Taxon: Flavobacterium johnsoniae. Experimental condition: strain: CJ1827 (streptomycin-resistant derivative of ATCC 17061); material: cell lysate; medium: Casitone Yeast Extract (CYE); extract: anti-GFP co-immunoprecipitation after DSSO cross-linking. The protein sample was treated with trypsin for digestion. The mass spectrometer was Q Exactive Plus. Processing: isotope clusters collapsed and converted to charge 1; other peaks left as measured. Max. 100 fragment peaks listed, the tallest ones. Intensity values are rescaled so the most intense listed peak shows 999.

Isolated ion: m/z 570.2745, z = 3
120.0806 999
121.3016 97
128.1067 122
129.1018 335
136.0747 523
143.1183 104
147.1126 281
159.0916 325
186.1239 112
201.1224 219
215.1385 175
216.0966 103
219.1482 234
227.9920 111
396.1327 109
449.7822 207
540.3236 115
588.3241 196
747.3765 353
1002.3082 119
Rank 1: TNNFAWDINVNWSK
Probability correct: 60%
Alternatives: something unlisted (40%)
Observed mass: 1707.802 Da
Peaks accounted for:
120.08  imm(F)
747.38  y6
129.10  y1-H2O
159.09  imm(W)
147.11  y1
216.10  b2